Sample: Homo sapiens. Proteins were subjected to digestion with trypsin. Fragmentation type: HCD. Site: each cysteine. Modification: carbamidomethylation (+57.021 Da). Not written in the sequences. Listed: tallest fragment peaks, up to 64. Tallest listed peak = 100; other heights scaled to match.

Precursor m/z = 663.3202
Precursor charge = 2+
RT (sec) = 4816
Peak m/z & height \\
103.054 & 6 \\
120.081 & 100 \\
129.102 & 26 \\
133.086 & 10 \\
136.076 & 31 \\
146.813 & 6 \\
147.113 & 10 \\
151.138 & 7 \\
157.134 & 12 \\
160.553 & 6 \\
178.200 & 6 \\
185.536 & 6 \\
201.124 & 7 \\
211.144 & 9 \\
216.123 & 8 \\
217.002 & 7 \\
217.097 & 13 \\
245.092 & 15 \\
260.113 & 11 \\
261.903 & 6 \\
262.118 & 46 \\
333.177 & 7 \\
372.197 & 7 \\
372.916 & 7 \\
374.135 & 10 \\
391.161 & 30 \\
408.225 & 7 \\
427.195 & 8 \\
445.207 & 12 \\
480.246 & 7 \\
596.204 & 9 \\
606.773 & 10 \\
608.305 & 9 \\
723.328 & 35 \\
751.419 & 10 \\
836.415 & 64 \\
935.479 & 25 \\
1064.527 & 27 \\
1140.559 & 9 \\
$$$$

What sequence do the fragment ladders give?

The precursor has m/z 663.3202 and charge 2+, which gives a neutral mass of 1324.626 Da.

From the C-terminus, the y series, with water plus one proton (19.018) as its origin:
y1 147.113: +128.095 = K
y(n) 333.177: +186.064 = maybe W, or A + D, or E + G; order not shown
y(n) 480.246: +147.069 = F
y(n) 608.305: +128.059 = Q
y(n) 723.328: +115.023 = D
y(n) 836.415: +113.087 = L/I
y(n) 935.479: +99.064 = V
y(n) 1064.527: +129.048 = a mass that would fit E
Remainder from the last y ion to MH+: 261.11 = maybe F + N; order not shown

Reading from the N-terminal end, the b series starts at a proton (1.007):
b2 262.118: +261.111 = maybe F + N; order not shown
b3 391.161: +129.043 = a mass that would fit E

Partial sequence: [gap 261.111][gap 129.043]VLDQF[gap 186.064]K. L = Leu or Ile.

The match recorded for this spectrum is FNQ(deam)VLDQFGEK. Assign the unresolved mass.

261.111 Da is FN, whose residues add up to 261.111.
129.043 Da is Q(deam), whose residues add up to 129.043.
186.064 Da is GE, whose residues add up to 186.064.
The whole peptide comes to 1324.630 Da, against 1324.626 measured.

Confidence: high
Peaks accounted for:
m/z 147.113: y1
m/z 333.177: y3
m/z 480.246: y4
m/z 608.305: y5
m/z 723.328: y6
m/z 836.415: y7
m/z 935.479: y8
m/z 1064.527: y9
m/z 262.118: b2
m/z 391.161: b3
m/z 129.102: y1-H2O
m/z 245.092: b2-NH3
m/z 374.135: b3-NH3
m/z 120.081: imm. F